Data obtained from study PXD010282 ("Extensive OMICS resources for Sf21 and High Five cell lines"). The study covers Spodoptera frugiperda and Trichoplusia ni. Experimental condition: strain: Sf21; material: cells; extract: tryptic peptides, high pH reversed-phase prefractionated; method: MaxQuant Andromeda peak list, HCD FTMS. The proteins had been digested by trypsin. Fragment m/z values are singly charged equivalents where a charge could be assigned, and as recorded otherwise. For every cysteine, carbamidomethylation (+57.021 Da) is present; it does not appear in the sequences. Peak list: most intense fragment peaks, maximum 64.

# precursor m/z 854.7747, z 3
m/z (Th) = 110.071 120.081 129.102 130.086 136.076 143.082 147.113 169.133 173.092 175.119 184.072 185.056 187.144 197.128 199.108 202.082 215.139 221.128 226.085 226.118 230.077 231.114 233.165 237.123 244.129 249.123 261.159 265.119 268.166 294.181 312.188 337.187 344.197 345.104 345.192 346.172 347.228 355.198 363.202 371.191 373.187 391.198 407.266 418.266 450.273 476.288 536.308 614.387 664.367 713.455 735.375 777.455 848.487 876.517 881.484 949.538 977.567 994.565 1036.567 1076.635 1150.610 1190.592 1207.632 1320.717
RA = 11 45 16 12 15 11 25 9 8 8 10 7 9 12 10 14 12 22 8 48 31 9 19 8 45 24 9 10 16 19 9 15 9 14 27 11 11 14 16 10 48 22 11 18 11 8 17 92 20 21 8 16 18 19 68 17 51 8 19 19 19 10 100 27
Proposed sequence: NDDEDSAHKLFTLVTYVPVASIK
ID confidence: 90%
Not ruled out: none
Modified residues: none
Precursor error: +0.4 ppm
Neutral mass: 2561.302 Da
Stretches of unproven order: N1-D2, E4-L13, P18-V19, S21-I22
What each peak is: 110.07 H immonium | 120.08 F immonium | 129.10 y1-H2O | 130.09 y1-NH3 | 136.08 Y immonium | 147.11 y1 | 202.08 a2 | 230.08 b2 | 268.17 int(PVA) | 345.10 b3 | 347.23 y3 | 355.20 int(PVAS) | 418.27 y4 | 614.39 y6 | 713.46 y7 | 876.52 y8 | 977.57 y9 | 1036.57 y19-NH3^2 | 1076.64 y10